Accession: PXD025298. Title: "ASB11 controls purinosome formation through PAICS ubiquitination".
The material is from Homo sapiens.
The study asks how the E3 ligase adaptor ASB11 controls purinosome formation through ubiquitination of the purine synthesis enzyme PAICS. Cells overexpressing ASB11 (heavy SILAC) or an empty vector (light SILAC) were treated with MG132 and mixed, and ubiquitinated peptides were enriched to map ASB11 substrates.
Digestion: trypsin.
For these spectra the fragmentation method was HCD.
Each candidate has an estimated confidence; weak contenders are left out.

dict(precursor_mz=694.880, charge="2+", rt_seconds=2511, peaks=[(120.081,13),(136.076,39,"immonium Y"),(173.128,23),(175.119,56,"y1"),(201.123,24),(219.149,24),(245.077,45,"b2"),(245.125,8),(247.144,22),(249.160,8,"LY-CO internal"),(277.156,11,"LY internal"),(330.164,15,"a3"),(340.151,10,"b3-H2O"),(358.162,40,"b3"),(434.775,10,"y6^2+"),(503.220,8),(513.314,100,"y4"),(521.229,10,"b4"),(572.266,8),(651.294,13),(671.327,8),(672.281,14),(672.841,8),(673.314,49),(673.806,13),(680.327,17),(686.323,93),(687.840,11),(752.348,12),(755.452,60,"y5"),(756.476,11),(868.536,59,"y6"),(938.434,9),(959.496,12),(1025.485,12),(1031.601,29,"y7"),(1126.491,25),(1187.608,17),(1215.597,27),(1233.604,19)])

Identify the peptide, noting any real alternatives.
EDLYLK(gg)PIQR
Probability correct: 0.99

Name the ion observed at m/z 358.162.
m/z 358.162 represents b3, namely the first 3 residues (EDL), charge 1+.

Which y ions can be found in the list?
y1, y4, y5, y6 and y7.